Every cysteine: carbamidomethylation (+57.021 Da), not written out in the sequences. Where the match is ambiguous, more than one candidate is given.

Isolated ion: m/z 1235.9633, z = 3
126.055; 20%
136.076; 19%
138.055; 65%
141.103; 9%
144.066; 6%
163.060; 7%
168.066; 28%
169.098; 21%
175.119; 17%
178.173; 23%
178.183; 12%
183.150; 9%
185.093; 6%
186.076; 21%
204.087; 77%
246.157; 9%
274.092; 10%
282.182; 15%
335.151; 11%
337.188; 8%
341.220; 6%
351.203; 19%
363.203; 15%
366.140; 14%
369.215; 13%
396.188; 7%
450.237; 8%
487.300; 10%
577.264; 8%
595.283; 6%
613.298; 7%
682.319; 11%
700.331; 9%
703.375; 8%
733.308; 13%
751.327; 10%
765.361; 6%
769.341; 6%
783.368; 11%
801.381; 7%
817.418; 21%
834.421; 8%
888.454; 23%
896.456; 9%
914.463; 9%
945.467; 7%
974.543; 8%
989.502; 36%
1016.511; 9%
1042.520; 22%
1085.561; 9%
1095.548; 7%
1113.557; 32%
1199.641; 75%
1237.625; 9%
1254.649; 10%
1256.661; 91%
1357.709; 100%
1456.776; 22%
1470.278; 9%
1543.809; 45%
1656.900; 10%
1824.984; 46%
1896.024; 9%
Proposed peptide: TTAGTYSSPPPASYSTLQAPALSVTGPITANSEQIAR 0.90
PTMs: none; Precursor mass error: +4.0 ppm; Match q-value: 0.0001; Protein: TOM1-like protein 2 (Tom1l2, Q5SRX1); Order not fixed by the main ion series: T1-S8, P9-Q18, P20-A21, P27-I28, S32-E33, Q34-I35
Fragment matches: 136.076 Y immonium, 141.103 int. PA-CO, 169.098 int. PA, 175.119 y1, 185.093 b2-H2O, 246.157 y2, 282.182 int. PAL, 363.203 int. PPPA, 369.215 int. PALS, 450.237 int. PPPAS, 487.300 y4, 577.264 b6-H2O, 613.298 int. PPPASY, 703.375 y6, 751.327 b8-H2O, 769.341 b8, 817.418 y7, 888.454 y8, 989.502 y9, 1085.561 y10-NH3, 1199.641 y11, 1256.661 y12, 1357.709 y13, 1456.776 y14, 1543.809 y15, 1656.900 y16, 1824.984 y18, 1896.024 y19

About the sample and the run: Recorded for this sample: organism: Mus musculus; material: brain; treatment: hexosaminidase. For digestion, trypsin was used. Spectra were acquired by HCD fragmentation; the instrument was Orbitrap Fusion Lumos.